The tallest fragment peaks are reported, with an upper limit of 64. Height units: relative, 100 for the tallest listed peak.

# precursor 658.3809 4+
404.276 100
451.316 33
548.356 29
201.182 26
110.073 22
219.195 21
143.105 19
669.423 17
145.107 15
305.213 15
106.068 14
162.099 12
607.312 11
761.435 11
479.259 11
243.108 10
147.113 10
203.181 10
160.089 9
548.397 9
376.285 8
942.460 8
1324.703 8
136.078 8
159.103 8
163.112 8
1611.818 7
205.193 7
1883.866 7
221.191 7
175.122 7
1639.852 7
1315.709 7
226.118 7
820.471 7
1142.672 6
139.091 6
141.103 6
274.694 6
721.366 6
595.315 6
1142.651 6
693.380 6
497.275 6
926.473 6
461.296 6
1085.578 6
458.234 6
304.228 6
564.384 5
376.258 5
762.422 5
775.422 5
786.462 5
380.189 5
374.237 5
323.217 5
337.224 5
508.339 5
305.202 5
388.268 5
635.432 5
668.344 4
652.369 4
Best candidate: (+304.21)-VPPAVNQVELHPQLQQPK(+304.21) (fairly confident, 90%)
Modified residues: an iTRAQ 8-plex tag on the N-terminus and an iTRAQ 8-plex tag on K18; Molecular formula: C105[13C]14H196N32[15N]2O32; Calculated monoisotopic mass: 2629.5165 Da; Precursor mass error: -8.4 ppm; Cleavages seen: 6 of 17; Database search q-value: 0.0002; Taxon: Arachis hypogaea; Observed mass: 2629.494 Da
Identified fragments:
* 110.073 = imm(H)
* 274.694 = y2^2+
* 305.213 = whole tag
* 376.285 = a1
* 380.189 = internal ELH
* 404.276 = b1
* 451.316 = y1
* 479.259 = internal VELH
* 595.315 = internal PQLQQ
* 607.312 = internal PPAVNQ
* 669.423 = b4
* 761.435 = y10^2+
* 1142.672 = y7

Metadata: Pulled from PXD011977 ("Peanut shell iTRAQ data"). Organism: Arachis hypogaea. Recorded for this sample: run type: fraction series; material: shell; extract: high-pH reversed-phase peptide fraction; itraq channels: mixed treatment conditions. The sample was digested using trypsin. The data come from TripleTOF 5600.